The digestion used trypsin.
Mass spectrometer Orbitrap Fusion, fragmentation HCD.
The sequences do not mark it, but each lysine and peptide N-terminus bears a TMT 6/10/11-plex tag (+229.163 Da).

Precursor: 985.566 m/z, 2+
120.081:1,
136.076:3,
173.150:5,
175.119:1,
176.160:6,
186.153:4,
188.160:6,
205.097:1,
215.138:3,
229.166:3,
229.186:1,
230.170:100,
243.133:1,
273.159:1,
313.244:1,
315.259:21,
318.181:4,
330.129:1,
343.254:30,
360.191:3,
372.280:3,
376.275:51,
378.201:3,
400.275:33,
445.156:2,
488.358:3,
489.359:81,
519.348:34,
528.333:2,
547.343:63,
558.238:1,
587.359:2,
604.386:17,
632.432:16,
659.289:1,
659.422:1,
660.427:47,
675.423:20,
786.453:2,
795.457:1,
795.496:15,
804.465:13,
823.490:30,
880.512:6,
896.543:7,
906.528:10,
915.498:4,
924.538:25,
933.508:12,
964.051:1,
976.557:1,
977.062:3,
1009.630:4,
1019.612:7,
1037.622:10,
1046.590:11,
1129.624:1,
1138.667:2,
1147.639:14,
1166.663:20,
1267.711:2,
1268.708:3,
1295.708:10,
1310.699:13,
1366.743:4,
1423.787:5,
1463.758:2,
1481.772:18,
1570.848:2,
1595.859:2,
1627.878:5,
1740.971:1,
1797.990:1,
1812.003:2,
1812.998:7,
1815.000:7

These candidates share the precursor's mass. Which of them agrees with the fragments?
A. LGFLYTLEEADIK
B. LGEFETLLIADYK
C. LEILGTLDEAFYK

Option A, LGFLYTLEEADIK. b and y ion matches: 23 for A, 5 for B and 3 for C.

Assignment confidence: almost certain
Marked peaks:
  376.275 y1
  489.359 y2
  604.386 y3
  675.423 y4
  804.465 y5
  933.508 y6
  1046.590 y7
  1147.639 y8
  1310.699 y9
  1423.787 y10
  1570.848 y11
  1627.878 y12
  343.254 b1
  400.275 b2
  547.343 b3
  660.427 b4
  823.490 b5
  924.538 b6
  1037.622 b7
  1166.663 b8
  1295.708 b9
  1366.743 b10
  1481.772 b11
  587.359 y3-17
  786.453 y5-18
  915.498 y6-18
  1129.624 y8-18
  906.528 b6-18
  1019.612 b7-18
  1463.758 b11-18
  315.259 a1
  372.280 a2
  519.348 a3
  632.432 a4
  795.496 a5
  896.543 a6
  1009.630 a7
  1138.667 a8
  1267.711 a9
  976.557 prec-18(2+)
  205.097 int GF
  215.138 int TL
  243.133 int LE
  318.181 int GFL
  330.129 int EEA
  360.191 int LYT-18
  378.201 int LYT
  445.156 int EEAD
  120.081 immonium F
  136.076 immonium Y
  230.170 tag ion
  977.062 prec-18(2+) 13C
  1268.708 a9 13C